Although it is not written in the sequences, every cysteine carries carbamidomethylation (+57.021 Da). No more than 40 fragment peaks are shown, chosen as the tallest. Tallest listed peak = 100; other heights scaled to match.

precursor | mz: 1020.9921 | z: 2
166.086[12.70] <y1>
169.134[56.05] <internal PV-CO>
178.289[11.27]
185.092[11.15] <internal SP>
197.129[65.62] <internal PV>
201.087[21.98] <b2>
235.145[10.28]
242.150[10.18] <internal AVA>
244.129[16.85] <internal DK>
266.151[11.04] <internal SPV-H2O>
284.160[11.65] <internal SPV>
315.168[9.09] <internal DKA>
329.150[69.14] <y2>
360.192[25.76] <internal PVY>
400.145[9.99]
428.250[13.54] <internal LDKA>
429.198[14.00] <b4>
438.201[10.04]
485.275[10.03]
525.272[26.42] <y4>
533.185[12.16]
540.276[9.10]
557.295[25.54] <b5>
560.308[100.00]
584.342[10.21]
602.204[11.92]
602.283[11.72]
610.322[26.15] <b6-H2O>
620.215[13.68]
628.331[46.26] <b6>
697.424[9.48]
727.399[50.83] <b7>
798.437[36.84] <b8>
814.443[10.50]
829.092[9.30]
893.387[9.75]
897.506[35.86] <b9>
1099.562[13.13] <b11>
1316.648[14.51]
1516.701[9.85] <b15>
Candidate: AELDKAVAVSDTDNSPVYF, 99%
Theoretical neutral mass: 2039.9688 Da
Mass error: +0.4 ppm
Explained intensity: 69%
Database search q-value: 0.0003
From protein: Laminin-like protein lam-2 (lam-2, Q18823)
Protein positions: 548-566
Species: Caenorhabditis elegans
Observed mass: 2039.970 Da

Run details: Organism of origin: Caenorhabditis elegans. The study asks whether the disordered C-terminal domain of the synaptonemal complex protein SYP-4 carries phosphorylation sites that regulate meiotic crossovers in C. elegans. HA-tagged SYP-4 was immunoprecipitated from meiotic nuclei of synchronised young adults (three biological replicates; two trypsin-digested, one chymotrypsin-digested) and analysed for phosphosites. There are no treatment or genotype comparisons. Experimental condition: strain: syp-4::ha(ie29); gfp::cosa-1(meIs8); genotype: HA-tagged SYP-4, GFP-tagged COSA-1; material: meiotic nuclei from germline; time: young adult (48 hours after L1); medium: peptone-enriched nematode growth medium with E. coli OP50; treatment: bait: anti-HA antibody (SYP-4::HA); extract: anti-HA immunoprecipitation, in-gel digestion. Proteins were subjected to digestion with chymotrypsin.